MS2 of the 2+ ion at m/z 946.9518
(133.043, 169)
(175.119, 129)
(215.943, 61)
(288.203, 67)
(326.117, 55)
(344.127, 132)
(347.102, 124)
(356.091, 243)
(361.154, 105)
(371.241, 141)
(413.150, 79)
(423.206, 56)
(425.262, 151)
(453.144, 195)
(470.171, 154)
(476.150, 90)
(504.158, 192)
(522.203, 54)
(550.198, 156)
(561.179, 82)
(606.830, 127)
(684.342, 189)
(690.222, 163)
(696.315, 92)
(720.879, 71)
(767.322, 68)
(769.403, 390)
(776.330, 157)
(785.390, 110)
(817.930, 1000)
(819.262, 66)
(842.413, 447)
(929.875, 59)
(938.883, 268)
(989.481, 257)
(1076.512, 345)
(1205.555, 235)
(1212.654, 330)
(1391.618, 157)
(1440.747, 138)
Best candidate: C(+39.99)DPPPMPTC(+57.02)ANGLKPVR
Reliability: possible, 40%
Measured neutral mass: 1891.889 Da
What each peak is: y1+ = 175.12 | y3+ = 371.24 | y11+ = 1212.65 | y11++ = 606.83 | y13+ = 1440.75 | y13++ = 720.88 | y14++ = 769.40 | y15++ = 817.93 | b3+ = 356.09 | b4+ = 453.14 | b5+ = 550.20 | a5+ = 522.20 | int. PPPM = 423.21 | immonium C(cam) = 133.04

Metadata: The sample analysed here came from Mus musculus. Sample conditions: genotype: wild type; health: healthy. The peptides come from proteins digested with trypsin. Instrument: Q Exactive HF-X (fragmentation by HCD).